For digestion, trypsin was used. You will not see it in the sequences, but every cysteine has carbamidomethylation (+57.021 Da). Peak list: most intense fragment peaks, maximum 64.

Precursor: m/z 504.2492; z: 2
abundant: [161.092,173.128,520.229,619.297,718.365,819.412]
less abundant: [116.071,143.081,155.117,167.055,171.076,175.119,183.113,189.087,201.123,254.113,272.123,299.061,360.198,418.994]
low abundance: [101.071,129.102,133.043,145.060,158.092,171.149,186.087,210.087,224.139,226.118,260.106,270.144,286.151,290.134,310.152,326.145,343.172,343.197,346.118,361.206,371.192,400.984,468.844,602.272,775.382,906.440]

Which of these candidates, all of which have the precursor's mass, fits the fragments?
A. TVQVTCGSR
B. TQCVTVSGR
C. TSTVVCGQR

C: TSTVVCGQR. Number of matched b and y ions: 3 for A, 2 for B and 10 for C.

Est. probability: 99%
Ion assignments:
immonium Q: 101.071
immonium C(cam): 133.043
y(1)-NH3: 158.092
a(2): 161.092
b(2)-H2O: 171.076
TV-CO internal: 173.128
y(1): 175.119
TV-H2O internal: 183.113
GQ internal: 186.087
b(2): 189.087
TV internal: 201.123
VC internal: 260.106
b(3)-H2O: 272.123
y(2)-NH3: 286.151
b(3): 290.134
y(5)++: 310.152
y(3)-NH3: 343.172
CGQ internal: 346.118
y(3): 360.198
b(4)-H2O: 371.192
y(4): 520.229
y(5)-NH3: 602.272
y(5): 619.297
y(6): 718.365
y(7): 819.412
y(8): 906.440